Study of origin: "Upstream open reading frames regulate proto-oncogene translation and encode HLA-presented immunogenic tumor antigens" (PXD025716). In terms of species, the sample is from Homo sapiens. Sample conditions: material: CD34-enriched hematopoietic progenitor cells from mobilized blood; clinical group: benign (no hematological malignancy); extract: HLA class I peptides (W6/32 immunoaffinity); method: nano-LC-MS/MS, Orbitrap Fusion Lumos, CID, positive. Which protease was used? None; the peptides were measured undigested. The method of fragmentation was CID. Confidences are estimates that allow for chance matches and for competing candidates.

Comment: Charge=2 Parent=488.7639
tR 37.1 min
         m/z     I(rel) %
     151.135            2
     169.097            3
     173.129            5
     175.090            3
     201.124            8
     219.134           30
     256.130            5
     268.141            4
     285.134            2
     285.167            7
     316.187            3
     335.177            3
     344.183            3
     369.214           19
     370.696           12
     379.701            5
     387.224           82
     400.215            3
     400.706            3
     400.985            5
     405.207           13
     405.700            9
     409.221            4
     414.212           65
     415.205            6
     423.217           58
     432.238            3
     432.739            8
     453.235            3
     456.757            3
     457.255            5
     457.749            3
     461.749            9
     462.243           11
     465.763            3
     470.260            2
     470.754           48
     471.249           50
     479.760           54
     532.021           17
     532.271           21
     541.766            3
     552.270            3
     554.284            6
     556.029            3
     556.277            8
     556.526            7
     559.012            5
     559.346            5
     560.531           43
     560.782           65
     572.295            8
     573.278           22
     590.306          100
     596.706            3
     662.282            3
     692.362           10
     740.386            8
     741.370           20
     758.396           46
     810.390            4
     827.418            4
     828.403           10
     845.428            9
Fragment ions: 219.13 -> y2, 387.22 -> y4, 692.36 -> y7, 285.17 -> b2, 432.24 -> b3, 590.31 -> b5, 344.18 -> b6(2+), 758.40 -> b7, 379.70 -> b7(2+), 845.43 -> b8, 423.22 -> b8(2+), 201.12 -> y2-H2O, 369.21 -> y4-H2O, 470.26 -> y5-H2O, 268.14 -> b2-NH3, 415.21 -> b3-NH3, 471.25 -> b4-H2O, 572.30 -> b5-H2O, 573.28 -> b5-NH3, 335.18 -> b6-H2O(2+), 740.39 -> b7-H2O, 741.37 -> b7-NH3, 370.70 -> b7-H2O(2+), 827.42 -> b8-H2O, 828.40 -> b8-NH3, 414.21 -> b8-H2O(2+), 479.76 -> prec-H2O(2+), 169.10 -> internal-PA, 256.13 -> internal-GTP, 462.24 -> internal-RFGT
Candidates: {"QRFGTPASL": 0.99}
Molecular formula: C43H69N13O13; Bonds covered: 6 of 8; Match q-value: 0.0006; From protein: FYN-binding protein 1 (FYB1, O15117); Precursor neutral mass: 975.513 Da; Order taken from the database: Q1-R2, G4-T5